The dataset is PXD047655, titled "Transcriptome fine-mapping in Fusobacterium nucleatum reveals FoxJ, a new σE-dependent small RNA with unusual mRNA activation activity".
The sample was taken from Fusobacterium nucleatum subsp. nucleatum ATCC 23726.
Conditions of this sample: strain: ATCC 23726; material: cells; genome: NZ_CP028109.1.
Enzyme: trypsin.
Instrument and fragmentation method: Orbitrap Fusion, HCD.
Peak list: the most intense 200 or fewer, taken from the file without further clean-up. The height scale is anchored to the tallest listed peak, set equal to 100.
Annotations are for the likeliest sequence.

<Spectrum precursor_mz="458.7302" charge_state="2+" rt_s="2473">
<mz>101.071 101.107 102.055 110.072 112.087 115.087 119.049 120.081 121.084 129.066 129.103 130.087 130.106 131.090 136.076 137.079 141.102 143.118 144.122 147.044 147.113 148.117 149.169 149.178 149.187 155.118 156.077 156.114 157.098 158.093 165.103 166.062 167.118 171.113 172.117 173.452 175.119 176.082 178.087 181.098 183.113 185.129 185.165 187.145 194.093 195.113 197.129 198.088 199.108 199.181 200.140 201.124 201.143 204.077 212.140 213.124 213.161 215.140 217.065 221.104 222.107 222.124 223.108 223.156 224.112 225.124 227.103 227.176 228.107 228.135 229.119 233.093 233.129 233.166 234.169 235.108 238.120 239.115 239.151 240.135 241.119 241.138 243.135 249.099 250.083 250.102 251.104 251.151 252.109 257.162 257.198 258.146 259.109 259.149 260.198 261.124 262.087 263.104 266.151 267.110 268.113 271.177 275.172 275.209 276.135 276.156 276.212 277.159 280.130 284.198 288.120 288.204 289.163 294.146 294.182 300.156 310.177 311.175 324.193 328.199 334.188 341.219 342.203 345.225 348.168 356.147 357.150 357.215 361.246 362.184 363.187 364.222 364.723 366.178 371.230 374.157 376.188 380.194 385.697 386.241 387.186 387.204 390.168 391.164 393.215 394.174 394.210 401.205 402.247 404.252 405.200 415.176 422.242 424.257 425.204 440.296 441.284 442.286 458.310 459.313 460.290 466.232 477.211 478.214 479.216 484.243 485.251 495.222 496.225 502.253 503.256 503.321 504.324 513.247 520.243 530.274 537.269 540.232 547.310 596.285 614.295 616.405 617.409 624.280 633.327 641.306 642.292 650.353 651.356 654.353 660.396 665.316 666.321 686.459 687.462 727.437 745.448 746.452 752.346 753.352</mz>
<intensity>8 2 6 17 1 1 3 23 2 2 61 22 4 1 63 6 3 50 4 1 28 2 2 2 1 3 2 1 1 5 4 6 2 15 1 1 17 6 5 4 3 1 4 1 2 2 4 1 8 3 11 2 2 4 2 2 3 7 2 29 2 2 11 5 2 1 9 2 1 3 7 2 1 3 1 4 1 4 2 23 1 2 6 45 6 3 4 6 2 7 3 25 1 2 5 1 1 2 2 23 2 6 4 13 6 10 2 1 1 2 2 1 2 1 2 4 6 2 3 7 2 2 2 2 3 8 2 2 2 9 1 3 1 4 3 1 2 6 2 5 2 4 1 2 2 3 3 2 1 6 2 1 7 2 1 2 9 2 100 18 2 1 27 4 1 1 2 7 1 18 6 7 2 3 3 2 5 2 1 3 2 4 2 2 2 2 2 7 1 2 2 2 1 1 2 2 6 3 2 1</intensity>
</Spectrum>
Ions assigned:
101.071 → imm. Q
101.107 → imm. K
102.055 → a1
110.072 → imm. H
120.081 → imm. F
121.084 → imm. F 13C
129.103 → y1-H2O
130.087 → y1-NH3
130.106 → y1-H2O 13C
131.090 → y1-NH3 13C
147.113 → y1
148.117 → y1 13C
239.115 → a2
249.099 → b2-H2O
250.102 → b2-H2O 13C
257.162 → y2-H2O
258.146 → y2-NH3
259.149 → y2-NH3 13C
267.110 → b2
268.113 → b2 13C
275.172 → y2
362.184 → b3-H2O
363.187 → b3-H2O 13C
366.178 → int. HLD
376.188 → int. LDF
380.194 → b3
385.697 → y6-NH3^2
391.164 → int. DFQ
394.210 → y6^2
422.242 → y3
477.211 → b4-H2O
478.214 → b4-H2O 13C
479.216 → b4-H2O 13C2
495.222 → b4
496.225 → b4 13C
513.247 → int. HLDF
520.243 → y4-NH3
537.269 → y4
614.295 → a5
624.280 → b5-H2O
633.327 → y5-NH3
642.292 → b5
650.353 → y5
651.356 → y5 13C
752.346 → b6-H2O
753.352 → b6-H2O 13C
Assignment: EHLDFQK - very strong, 99%
Molecular formula: C41H61N11O13; Calculated monoisotopic mass: 915.4450 Da; Precursor mass error: +0.9 ppm; Matched intensity: 34%; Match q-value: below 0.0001; Neutral mass: 915.446 Da